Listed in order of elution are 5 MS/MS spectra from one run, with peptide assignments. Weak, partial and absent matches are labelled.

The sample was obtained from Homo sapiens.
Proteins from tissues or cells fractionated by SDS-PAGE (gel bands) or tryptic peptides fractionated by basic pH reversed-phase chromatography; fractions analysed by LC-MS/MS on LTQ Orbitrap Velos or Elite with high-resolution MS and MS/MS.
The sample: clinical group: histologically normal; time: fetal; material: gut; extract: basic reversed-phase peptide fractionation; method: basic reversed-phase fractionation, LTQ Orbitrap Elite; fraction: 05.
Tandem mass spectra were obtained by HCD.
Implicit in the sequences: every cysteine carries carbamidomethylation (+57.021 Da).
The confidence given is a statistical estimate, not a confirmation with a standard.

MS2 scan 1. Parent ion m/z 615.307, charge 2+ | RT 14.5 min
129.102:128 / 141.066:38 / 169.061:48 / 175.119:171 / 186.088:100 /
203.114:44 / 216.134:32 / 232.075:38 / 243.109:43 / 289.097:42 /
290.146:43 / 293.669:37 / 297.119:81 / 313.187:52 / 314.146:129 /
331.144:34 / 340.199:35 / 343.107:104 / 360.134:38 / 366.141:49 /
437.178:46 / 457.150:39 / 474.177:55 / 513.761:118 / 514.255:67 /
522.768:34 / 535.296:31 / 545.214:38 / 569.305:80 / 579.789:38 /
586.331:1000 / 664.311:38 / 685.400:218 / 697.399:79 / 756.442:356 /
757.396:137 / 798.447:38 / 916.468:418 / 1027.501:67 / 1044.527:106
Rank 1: ANQCAVPAKDR, 0.99
Protein match: Trefoil factor 3 (TFF3, Q07654)
Peaks accounted for: 586.331: y5, 916.468: y8, 756.442: y7, 685.400: y6, 175.119: y1, 314.146: b3, 513.761: y9-H2O(2+), 1044.527: y9, 186.088: b2, 297.119: b3-NH3, 569.305: y5-NH3, 514.255: y9-NH3(2+), 1027.501: y9-NH3, 474.177: b4, 169.061: b2-NH3, 290.146: y2, 243.109: internal-NQ, 289.097: internal-QC, 457.150: b4-NH3, 579.789: y10(2+), 545.214: b5, 360.134: internal-QCA, 232.075: internal-CA, 293.669: y5(2+), 331.144: internal-CAV, 522.768: y9(2+)

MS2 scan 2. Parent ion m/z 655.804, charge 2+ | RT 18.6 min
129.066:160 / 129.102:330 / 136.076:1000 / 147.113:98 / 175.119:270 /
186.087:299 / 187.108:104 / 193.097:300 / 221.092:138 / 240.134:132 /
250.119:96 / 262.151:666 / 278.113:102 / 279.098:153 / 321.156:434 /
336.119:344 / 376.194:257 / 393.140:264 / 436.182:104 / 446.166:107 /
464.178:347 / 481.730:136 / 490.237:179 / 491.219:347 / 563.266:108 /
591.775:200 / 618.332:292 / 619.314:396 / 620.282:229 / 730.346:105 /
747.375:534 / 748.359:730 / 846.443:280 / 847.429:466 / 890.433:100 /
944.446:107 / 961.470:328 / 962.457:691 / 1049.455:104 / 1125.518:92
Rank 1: AGGYDVEKNN(deam)SR, 0.65; or AGGYDVEKN(deam)NSR, 0.35
Protein match: Histone H1.5 (H1-5, P16401)
Peaks accounted for, assuming the first: 136.076: Imm-Y, 748.359: y6, 962.457: y8, 262.151: y2, 847.429: y7, 619.314: y5, 491.219: y4, 464.178: b5, 336.119: internal-GYD, 193.097: internal-GY-CO, 186.087: b3, 175.119: y1, 393.140: internal-GGYD, 620.282: y11(2+), 591.775: y10(2+), 129.066: b2, 279.098: internal-YD, 221.092: internal-GY, 481.730: y8(2+), 563.266: y9(2+), 446.166: b5-H2O, 944.446: y8-H2O, 730.346: y6-H2O, 436.182: a5, 1049.455: b10, 278.113: internal-GGY, 1125.518: y9

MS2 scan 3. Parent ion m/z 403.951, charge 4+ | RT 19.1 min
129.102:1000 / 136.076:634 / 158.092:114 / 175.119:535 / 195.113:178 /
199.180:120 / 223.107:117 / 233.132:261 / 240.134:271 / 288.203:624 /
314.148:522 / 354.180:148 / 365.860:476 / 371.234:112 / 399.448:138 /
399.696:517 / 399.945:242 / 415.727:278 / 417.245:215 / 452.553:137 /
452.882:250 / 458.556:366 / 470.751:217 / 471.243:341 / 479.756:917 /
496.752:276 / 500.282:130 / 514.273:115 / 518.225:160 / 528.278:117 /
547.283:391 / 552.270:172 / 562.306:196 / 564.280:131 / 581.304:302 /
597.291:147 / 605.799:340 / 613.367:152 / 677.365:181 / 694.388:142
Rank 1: (pyro)-QKYDHQREQELR, 0.99
Protein match: Calponin-1 (CNN1, P51911)
Peaks accounted for: 479.756: y7(2+), 136.076: Imm-Y, 288.203: y2, 175.119: y1, 399.696: precursor-NH3(4+), 365.860: y8(3+), 458.556: y10(3+), 471.243: y7-NH3(2+), 605.799: y9(2+), 415.727: y6(2+), 240.134: b2, 399.945: precursor-NH3(4+)+i, 470.751: y7-H2O(2+), 417.245: y3, 518.225: b4, 597.291: y9-NH3(2+), 399.448: precursor-H2O(4+), 223.107: b2-NH3, 528.278: y4-NH3, 158.092: y1-NH3

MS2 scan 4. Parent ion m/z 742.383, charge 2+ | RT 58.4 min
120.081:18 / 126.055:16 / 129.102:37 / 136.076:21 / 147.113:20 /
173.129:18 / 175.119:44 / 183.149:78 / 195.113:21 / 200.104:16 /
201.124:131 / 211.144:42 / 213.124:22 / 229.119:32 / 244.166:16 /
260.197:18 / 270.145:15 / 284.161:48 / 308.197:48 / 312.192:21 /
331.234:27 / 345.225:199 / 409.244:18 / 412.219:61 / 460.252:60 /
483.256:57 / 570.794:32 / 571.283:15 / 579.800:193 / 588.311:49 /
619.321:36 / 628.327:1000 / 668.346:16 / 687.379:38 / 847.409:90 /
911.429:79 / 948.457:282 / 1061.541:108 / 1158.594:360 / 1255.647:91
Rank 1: DIPPITCVQN(deam)GLR, 0.99
Protein match: Collagen alpha-1(I) chain (COL1A1, P02452)
Peaks accounted for: 628.327: y11(2+), 1158.594: y10, 948.457: y8, 345.225: y3, 579.800: y10(2+), 201.124: a2, 1061.541: y9, 1255.647: y11, 847.409: y7, 183.149: internal-IP-CO, 460.252: y4, 588.311: y5, 308.197: internal-IPP, 175.119: y1, 211.144: internal-IP, 687.379: y6, 619.321: y11-H2O(2+), 229.119: b2, 570.794: y10-H2O(2+), 312.192: internal-PIT, 195.113: internal-PP, 409.244: internal-PPIT, 668.346: internal-PPITCV, 571.283: y5-NH3

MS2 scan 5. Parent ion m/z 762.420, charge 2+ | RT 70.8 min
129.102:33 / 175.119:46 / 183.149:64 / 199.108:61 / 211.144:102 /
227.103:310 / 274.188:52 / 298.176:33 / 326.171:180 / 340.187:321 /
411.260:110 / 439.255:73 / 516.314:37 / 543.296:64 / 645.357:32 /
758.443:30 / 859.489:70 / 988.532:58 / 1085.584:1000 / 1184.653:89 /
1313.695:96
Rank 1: LPEVPETIELEVR, 0.99
Protein match: Basement membrane-specific heparan sulfate proteoglycan core protein (HSPG2, P98160)
Peaks accounted for: 1085.584: y9, 340.187: b3, 227.103: internal-PE, 326.171: internal-PEV, 411.260: a4, 211.144: b2, 1313.695: y11, 1184.653: y10, 439.255: b4, 859.489: y7, 543.296: y9(2+), 183.149: a2, 199.108: internal-PE-CO, 988.532: y8, 274.188: y2, 175.119: y1, 516.314: y4, 645.357: y5, 758.443: y6